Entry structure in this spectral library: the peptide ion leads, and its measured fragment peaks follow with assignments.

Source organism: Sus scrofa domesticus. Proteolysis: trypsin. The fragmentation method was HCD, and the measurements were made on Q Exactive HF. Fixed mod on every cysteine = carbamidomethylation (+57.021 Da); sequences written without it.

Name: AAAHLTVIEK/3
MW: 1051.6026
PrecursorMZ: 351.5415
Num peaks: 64
74.061 57 y1²⁺
84.045 142 Imm-E-H2O
84.081 550 Imm-K-NH3
86.097 999 Imm-L/I
100.076 31
101.108 35 Imm-K
102.055 279 Imm-E
110.072 925 Imm-H
115.087 947 a2
129.102 574 y1-H2O
130.086 510 y1-NH3
136.087 73
138.066 51
143.082 292 b2
147.113 681 y1
164.082 50
166.061 105
173.128 69 internal TV-CO
181.108 165 internal AH-CO
185.165 59 internal VI-CO
192.077 166
197.128 43 internal LT-H2O
201.123 100 internal TV
209.103 563 internal AH
213.160 46 internal VI
215.139 106 internal LT
223.155 114 internal HL-CO
240.134 159
243.134 83 internal IE
251.150 232 internal HL
258.145 501 y2-H2O
262.130 130
265.661 32
276.155 344 y2
280.140 415 internal AAH
296.197 145 internal LTV-H2O
314.207 101 internal LTV
322.187 143 internal AHL
323.183 95
334.187 45
389.239 239 y3
393.224 85 internal AAHL
405.223 52
411.248 66 y7-H2O²⁺
420.253 428 y7²⁺
423.230 36
425.240 34
433.258 41
451.269 58 internal HLTV
455.772 122 y8²⁺
464.262 35 b5
476.257 82
488.309 99 y4
491.290 86 y9²⁺
494.271 91
504.292 63
522.306 52
547.290 45
564.352 49
565.312 32 b6
575.331 140
589.356 193 y5
593.343 81
702.438 262 y6
ID confidence: 0.99